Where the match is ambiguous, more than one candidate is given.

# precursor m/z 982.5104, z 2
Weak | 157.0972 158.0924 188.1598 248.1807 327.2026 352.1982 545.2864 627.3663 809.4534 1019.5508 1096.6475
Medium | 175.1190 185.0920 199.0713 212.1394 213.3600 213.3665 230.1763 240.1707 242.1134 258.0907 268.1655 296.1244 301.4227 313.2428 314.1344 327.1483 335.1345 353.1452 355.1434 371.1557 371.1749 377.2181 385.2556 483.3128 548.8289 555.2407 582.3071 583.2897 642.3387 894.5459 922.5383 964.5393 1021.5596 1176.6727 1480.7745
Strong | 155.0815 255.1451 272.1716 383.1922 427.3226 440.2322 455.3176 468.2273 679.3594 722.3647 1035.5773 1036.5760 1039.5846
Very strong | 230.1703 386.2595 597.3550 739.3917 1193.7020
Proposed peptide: (ac)-SSPGIDGDPK(tmt)PPC(cam)LPR
Reliability: near certain
Mods: acetylation on the N-terminus, a TMT 6/10/11-plex tag on K10 and carbamidomethylation on C13 | Monoisotopic mass: 1963.0036 Da | Explained intensity: 68% | Residues whose order the peaks leave open: S1-P3, D6-D8
Annotation:
- 155.0815: internal PG
- 157.0972: internal SP-CO
- 158.0924: y1-NH3
- 175.1190: y1
- 185.0920: internal SP
- 199.0713: b2-H2O
- 230.1703: intact tag
- 242.1134: internal SPG
- 255.1451: y2-NH3
- 258.0907: internal PC(cam)
- 268.1655: internal PGI
- 272.1716: y2
- 296.1244: b3-H2O
- 314.1344: b3
- 353.1452: b4-H2O
- 355.1434: internal PPC(cam)
- 371.1557: b4
- 371.1749: internal PC(cam)L
- 383.1922: internal PGID
- 385.2556: y3
- 427.3226: internal PK(tmt)-CO
- 455.3176: internal PK(tmt)
- 468.2273: internal PPC(cam)L
- 545.2864: y4
- 555.2407: internal PGIDGD
- 597.3550: y8 2+
- 627.3663: internal GDPK(tmt)
- 642.3387: y5
- 722.3647: y6-NH3
- 739.3917: y6
- 809.4534: internal PK(tmt)PPC(cam)
- 922.5383: internal PK(tmt)PPC(cam)L
- 1096.6475: y7
- 1176.6727: y8-NH3
- 1193.7020: y8
- 1480.7745: y11

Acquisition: The sample was obtained from Mus musculus. Sample details: run type: fraction series; material: hippocampus; time: 12 months of age; extract: RIPA-insoluble fraction (8 M urea, 2% SDS); tmt mix: wild type and N40K transgenic; fraction: 28. The proteins had been digested by trypsin. MS instrument: Q Exactive HF | fragmentation: HCD.